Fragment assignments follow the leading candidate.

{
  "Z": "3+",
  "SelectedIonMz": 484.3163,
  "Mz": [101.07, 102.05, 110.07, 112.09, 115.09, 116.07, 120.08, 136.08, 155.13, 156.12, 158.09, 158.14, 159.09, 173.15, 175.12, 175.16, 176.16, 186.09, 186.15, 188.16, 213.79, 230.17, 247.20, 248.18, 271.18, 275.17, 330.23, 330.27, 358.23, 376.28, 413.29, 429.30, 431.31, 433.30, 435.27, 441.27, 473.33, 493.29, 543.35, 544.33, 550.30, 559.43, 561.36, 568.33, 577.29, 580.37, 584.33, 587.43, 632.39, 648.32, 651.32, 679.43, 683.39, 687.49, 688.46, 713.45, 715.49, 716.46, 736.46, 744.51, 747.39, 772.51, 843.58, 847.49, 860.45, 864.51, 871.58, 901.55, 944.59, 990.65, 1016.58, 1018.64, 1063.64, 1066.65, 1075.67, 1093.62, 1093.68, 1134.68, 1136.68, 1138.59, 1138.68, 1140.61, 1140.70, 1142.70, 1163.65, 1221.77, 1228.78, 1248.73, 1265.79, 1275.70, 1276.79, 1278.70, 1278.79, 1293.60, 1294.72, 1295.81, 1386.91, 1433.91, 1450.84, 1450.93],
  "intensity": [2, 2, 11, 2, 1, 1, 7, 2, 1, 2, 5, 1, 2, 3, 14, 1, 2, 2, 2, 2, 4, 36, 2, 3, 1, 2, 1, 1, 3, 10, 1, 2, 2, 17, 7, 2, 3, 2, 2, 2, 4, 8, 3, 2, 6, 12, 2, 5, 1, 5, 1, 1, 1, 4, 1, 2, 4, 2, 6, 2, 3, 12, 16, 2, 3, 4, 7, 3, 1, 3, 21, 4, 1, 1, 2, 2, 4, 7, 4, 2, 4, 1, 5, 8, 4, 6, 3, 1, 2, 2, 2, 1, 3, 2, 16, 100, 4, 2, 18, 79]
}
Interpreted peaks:
y1 376.28
y2 433.30
y3 580.37
y4 679.43
y5 736.46
y6 864.51
b1 587.43
b2 715.49
b3 772.51
b4 871.58
b5 1018.64
b6 1075.67
y6-NH3 847.49
a1 559.43
a2 687.49
a3 744.51
a4 843.58
a5 990.65
precursor 1450.93
imm Q 101.07
imm F 120.08
cleaved tag 230.17
Candidates, best first:
1. (tmt)-K(tmt)QGVFGK(tmt) [very strong]
Neutral mass: 1449.927 Da

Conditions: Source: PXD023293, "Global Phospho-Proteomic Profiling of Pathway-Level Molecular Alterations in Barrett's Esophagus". Sample species: Homo sapiens. Conditions of this sample: material: esophageal biopsy; multiplexed: Barrett's esophagus, paired adjacent normal and non-Barrett's control biopsies. Digestion of the proteins employed trypsin. Instrument used: Q Exactive HF-X. Where isotope peaks gave a fragment's charge, it was converted to its singly charged m/z.